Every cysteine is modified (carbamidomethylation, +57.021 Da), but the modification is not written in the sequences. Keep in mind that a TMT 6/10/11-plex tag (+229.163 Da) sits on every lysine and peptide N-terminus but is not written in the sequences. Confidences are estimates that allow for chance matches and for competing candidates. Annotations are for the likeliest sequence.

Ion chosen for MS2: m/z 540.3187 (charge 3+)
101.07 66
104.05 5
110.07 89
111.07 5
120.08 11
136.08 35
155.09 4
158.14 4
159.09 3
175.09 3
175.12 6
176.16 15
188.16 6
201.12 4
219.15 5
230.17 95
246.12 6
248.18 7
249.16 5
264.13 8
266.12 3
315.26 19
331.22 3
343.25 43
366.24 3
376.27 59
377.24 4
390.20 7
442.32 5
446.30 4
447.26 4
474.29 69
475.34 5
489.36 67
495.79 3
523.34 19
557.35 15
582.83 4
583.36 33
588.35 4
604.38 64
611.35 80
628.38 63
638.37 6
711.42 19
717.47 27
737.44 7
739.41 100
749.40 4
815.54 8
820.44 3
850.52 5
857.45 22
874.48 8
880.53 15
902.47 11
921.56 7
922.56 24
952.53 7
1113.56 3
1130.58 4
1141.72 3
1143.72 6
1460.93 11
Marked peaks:
376.27 y1 +K
489.36 y2 +L
604.38 y3 +D
717.47 y4 +I
880.53 y5 +Y
343.25 b1 +I
474.29 b2 +M
611.35 b3 +H
739.41 b4 +Q
902.47 b5 +Y
1130.58 b7 +ID
495.79 y6-H2O²⁺
1113.56 b7-NH3
315.26 a1
446.30 a2
583.36 a3
711.42 a4
874.48 a5
266.12 int HQ
101.07 Q immonium
104.05 M immonium
110.07 H immonium
136.08 Y immonium
230.17 intact tag
111.07 H immonium 13C
Proposed peptide: IMHQYIDLK - 0.99
Theoretical neutral mass: 1617.9318 Da | Precursor mass error: +1.5 ppm | Matched intensity: 73% | Backbone bonds with an ion: 8 of 8 | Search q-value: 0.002 | Source protein: RNA helicase (NEMVEDRAFT_v1g95706, A7RWA7) | Protein positions: 145-153 | Organism: Nematostella vectensis | Measured neutral mass: 1617.934 Da | Stretches of unproven order: none

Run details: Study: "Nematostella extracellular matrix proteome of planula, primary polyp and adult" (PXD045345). Organism of origin: Nematostella vectensis. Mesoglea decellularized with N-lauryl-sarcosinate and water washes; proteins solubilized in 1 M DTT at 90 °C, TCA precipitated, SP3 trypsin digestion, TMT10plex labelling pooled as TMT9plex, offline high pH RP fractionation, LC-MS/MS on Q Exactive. The peptides result from digestion with trypsin. The instrument used was Q Exactive.